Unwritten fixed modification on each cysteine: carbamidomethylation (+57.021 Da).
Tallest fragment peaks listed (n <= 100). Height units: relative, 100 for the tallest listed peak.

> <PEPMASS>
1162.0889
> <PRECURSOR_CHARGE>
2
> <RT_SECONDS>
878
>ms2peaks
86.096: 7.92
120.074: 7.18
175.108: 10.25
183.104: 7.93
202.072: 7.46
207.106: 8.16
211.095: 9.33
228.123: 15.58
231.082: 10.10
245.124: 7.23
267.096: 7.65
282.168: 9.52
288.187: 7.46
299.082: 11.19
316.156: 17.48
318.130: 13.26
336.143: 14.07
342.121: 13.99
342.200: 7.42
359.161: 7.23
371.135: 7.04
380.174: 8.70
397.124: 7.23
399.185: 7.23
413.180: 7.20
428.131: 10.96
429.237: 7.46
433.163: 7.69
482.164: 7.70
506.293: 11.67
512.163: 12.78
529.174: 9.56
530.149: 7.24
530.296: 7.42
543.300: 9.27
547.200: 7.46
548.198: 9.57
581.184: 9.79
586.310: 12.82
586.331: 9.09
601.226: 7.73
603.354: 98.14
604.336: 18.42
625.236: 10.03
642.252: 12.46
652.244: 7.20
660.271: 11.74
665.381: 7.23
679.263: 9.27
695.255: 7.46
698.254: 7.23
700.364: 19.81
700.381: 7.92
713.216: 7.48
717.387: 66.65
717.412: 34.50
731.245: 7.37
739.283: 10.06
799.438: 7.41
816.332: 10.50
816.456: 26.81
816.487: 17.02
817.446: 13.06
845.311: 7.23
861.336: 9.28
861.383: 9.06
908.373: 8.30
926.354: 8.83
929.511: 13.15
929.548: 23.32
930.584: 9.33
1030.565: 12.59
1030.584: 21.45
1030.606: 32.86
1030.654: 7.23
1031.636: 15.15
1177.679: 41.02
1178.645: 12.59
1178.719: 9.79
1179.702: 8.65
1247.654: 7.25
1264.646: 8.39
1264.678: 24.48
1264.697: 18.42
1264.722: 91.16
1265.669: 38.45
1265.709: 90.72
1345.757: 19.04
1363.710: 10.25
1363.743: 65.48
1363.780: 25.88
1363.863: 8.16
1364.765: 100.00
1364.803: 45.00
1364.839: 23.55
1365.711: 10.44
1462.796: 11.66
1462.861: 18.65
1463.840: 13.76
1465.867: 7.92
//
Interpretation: LNSTEDNSVVSFTLVNPFALR [secure, 99%]
Matched intensity: 24% | Bond coverage: 10 of 20 | Species: Helicobacter pylori | Order not shown by the fragments: L1-D6, N7-S8, P17-R21
What each peak is: 603.354 y5, 717.412 y6, 816.487 y7, 929.548 y8, 1030.606 y9, 1177.679 y10, 1264.697 y11, 1363.780 y12, 1462.861 y13, 660.271 b6, 586.331 y5-NH3, 700.381 y6-NH3, 799.438 y7-NH3, 1247.654 y11-NH3, 1345.757 y12-H2O, 399.185 b4-NH3, 318.130 int. STE, 86.096 L/I immonium

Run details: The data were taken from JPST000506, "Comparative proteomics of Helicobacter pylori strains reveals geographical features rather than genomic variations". The sample: organism: Helicobacter pylori. Protease for the digest: trypsin.